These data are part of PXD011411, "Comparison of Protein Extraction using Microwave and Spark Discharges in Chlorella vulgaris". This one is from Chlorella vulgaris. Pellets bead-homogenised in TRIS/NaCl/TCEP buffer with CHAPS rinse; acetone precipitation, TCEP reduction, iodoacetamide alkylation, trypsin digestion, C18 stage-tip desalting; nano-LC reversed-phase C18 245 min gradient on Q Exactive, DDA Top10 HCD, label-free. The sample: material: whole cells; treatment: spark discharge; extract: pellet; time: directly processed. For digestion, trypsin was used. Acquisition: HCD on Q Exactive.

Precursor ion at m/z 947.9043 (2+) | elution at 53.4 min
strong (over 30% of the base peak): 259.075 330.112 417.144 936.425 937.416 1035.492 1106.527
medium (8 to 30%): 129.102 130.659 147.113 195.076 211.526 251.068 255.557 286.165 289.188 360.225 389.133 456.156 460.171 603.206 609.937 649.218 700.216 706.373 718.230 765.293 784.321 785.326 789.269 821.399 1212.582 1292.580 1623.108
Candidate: [Gln->pyro-Glu]-QM[Oxidation]ASGEDAAVDDSSTAAAAK (0.99)
Modifications: cyclisation to pyroglutamate on the N-terminus and oxidation on M2
Explained intensity: 73%
Backbone bonds with an ion: 13 of 19
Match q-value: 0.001
Observed mass: 1893.794 Da
Interpreted peaks:
147.113 → y1
289.188 → y3
360.225 → y4
706.373 → y8
821.399 → y9
936.425 → y10
1035.492 → y11
1106.527 → y12
1292.580 → y14
259.075 → b2
330.112 → b3
417.144 → b4
603.206 → b6
718.230 → b7
789.269 → b8
129.102 → y1-H2O
195.076 → b2-CH4SO
456.156 → b5-H2O
700.216 → b7-H2O
389.133 → internal SGED